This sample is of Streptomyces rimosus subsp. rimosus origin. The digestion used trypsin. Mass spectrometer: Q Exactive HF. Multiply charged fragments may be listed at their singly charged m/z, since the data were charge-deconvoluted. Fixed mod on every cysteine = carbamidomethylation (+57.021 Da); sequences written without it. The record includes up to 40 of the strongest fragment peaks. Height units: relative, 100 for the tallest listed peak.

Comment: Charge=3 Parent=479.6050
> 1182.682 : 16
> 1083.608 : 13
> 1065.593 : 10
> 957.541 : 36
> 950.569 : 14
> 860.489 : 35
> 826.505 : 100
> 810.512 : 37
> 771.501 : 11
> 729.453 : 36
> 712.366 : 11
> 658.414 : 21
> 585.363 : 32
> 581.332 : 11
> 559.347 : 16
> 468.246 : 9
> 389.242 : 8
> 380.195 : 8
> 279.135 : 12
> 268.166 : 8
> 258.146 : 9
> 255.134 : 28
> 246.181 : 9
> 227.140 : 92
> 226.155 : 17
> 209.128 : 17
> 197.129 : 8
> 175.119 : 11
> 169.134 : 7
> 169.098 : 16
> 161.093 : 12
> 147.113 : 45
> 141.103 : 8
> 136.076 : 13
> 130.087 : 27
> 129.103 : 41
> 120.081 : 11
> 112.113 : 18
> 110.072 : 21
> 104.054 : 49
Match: [Delta:H(2)C(2)]-DLVDGTPKPVLEK
Certainty: highly likely
Close rivals: n/a
PTMs: an acetaldehyde adduct on the N-terminus
Monoisotopic mass: 1435.7922 Da
Precursor mass error: +0.6 ppm
Matched intensity: 42%
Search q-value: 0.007
From protein: Large ribosomal subunit protein bL12 (rplL, A0ABY3Z4W8)
Location: 94-106
Protein's organism: Streptomyces rimosus
Observed mass: 1435.793 Da
Residues the ladder does not order: D1-L2, D4-T6, P7-K8, P9-V10
Peaks accounted for: 129.103 y1-H2O, 130.087 y1-NH3, 147.113 y1, 227.140 a2, 255.134 b2, 258.146 y2-H2O, 389.242 y3, 581.332 b11(2+), 585.363 y5, 810.512 y7, 950.569 y9-H2O, 1065.593 y10-H2O, 1083.608 y10, 1182.682 y11